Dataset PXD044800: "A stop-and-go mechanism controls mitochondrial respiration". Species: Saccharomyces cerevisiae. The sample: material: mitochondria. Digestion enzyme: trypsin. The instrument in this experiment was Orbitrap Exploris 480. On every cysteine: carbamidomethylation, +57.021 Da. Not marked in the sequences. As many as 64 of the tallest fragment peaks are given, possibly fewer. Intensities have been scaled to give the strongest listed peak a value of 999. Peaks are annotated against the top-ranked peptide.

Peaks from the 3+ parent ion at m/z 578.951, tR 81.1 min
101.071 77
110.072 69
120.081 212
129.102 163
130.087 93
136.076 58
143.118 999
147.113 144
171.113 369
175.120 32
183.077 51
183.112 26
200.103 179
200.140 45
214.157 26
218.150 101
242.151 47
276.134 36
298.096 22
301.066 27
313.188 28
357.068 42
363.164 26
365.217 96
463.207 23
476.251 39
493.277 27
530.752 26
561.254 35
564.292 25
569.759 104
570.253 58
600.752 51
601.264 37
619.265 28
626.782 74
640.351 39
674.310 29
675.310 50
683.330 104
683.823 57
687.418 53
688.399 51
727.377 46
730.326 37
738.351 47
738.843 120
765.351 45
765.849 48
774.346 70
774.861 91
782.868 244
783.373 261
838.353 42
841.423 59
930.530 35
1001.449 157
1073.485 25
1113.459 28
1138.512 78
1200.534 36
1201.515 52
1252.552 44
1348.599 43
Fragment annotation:
mz,ion
101.071,imm Q
110.072,imm H
120.081,imm F
129.102,y1-18
130.087,y1-17
143.118,a2
147.113,y1
171.113,b2
183.112,y3^2
200.103,int(AQ)
200.140,y2-18
214.157,a3
218.150,y2
242.151,b3
276.134,int(FQ)
298.096,int(HC)
313.188,int(AQL)
363.164,int(SFQ)
365.217,y3
476.251,y4-17
493.277,y4
569.759,y9^2
626.782,y10^2
640.351,y5
674.310,y11-18^2
683.330,y11^2
727.377,y6
738.351,y12-18^2
738.843,y12-17^2
774.346,y13-17^2
782.868,y13^2
783.373,y13^2 M+1
841.423,y7
1001.449,y8
1138.512,y9
1252.552,y10
1348.599,y11-17
Proposed peptide: AVAQLNHCNSFQFAK
Match probability: 99%
Mods: only the fixed ones
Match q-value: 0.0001
Protein: D-lactate dehydrogenase [cytochrome] 1, mitochondrial (DLD1, P32891)
Species: Saccharomyces cerevisiae
Residues whose order the peaks leave open: A1-V2